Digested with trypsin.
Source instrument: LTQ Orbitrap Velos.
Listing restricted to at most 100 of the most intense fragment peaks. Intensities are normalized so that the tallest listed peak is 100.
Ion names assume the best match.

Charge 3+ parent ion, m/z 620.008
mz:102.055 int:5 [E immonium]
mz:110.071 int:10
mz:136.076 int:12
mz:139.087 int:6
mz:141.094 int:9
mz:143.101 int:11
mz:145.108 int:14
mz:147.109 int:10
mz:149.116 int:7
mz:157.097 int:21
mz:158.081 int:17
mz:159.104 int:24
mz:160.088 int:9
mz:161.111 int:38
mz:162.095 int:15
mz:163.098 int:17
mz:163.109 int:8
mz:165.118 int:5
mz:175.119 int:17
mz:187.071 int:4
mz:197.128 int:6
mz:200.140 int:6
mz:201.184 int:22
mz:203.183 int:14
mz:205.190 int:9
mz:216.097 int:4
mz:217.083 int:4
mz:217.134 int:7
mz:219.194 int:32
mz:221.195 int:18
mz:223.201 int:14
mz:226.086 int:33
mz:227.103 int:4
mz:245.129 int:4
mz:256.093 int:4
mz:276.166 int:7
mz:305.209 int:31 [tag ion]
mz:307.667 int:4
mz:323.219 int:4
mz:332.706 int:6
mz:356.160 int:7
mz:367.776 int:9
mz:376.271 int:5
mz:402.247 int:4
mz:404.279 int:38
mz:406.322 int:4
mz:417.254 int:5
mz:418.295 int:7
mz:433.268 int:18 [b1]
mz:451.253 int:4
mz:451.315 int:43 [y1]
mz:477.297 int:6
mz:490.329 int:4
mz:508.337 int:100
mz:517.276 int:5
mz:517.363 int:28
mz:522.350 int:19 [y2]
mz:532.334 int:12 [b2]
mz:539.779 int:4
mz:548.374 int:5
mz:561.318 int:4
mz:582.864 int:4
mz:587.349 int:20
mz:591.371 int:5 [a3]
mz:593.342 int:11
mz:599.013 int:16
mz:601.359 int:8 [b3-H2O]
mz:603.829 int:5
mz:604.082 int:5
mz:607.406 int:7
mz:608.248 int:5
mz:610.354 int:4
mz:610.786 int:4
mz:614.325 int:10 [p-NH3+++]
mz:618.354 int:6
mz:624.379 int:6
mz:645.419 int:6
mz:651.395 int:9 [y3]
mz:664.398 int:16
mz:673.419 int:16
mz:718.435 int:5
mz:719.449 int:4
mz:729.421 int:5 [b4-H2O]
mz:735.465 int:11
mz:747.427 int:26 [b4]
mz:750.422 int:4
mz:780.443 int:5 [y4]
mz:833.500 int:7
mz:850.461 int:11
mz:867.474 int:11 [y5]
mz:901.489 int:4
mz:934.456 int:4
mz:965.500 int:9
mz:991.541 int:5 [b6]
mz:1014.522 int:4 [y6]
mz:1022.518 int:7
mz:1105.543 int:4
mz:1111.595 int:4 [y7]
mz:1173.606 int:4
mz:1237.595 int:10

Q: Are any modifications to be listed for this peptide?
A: Yes, it has an iTRAQ 8-plex tag on the N-terminus and an iTRAQ 8-plex tag on K11.

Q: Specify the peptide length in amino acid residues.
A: It has 11 residues.

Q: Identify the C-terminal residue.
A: Lysine, symbol K.

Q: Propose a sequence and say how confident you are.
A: [iTRAQ8plex]-QVSQPFSEEAK[iTRAQ8plex], probability 99%
Likely interfering peptide: [iTRAQ8plex]-VIM[Oxidation]GEDGTNIGK[iTRAQ8plex], 3+, precursor 620.01. Ions: 508.337 -> y2; 517.363 -> b2; 664.398 -> b3; 735.465 -> y4; 850.461 -> b5; 1237.595 -> b9